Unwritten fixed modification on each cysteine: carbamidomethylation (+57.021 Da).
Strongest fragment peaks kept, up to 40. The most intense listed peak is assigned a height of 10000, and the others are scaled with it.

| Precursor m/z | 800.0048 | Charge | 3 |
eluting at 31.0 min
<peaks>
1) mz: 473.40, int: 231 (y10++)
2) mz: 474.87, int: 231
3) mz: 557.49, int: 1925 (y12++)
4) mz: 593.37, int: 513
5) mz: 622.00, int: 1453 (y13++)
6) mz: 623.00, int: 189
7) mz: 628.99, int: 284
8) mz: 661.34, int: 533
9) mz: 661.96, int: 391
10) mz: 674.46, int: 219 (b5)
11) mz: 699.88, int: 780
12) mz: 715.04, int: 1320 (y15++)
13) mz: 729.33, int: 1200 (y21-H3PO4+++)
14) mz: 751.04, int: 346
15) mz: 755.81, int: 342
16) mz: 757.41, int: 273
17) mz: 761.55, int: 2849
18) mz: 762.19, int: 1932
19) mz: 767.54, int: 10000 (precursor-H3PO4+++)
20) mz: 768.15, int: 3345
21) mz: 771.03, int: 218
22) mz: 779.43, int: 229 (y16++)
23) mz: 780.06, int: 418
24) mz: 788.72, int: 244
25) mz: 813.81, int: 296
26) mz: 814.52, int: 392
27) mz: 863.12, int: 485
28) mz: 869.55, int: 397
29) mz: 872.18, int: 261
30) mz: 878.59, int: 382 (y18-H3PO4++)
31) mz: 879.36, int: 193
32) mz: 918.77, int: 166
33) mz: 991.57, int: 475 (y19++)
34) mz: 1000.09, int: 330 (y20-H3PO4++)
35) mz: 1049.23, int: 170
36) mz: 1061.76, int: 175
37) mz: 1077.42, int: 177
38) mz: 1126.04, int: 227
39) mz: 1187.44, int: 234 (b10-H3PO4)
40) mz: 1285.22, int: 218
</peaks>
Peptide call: DWDKES(ph)EGEEPAGGRAEAAASR
Estimated confidence: secure, 99%
Mods: phosphorylation on S6
Elemental formula: C94H145N30O42P
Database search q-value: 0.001
Observed mass: 2396.993 Da
Order not fixed by the main ion series: D1-D3, K4-E5, G8-E9, P11-A12, G13-R22

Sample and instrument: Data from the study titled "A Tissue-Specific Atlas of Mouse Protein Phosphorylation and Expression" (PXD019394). Origin (species): Mus musculus. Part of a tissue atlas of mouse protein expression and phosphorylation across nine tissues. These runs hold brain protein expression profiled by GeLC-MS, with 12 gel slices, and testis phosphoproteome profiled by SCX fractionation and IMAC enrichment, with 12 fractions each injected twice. The peptides result from digestion with trypsin. Instrument and fragmentation method: LTQ Orbitrap, CID. Fragments were measured at unit resolution, so match them within 0.5 m/z.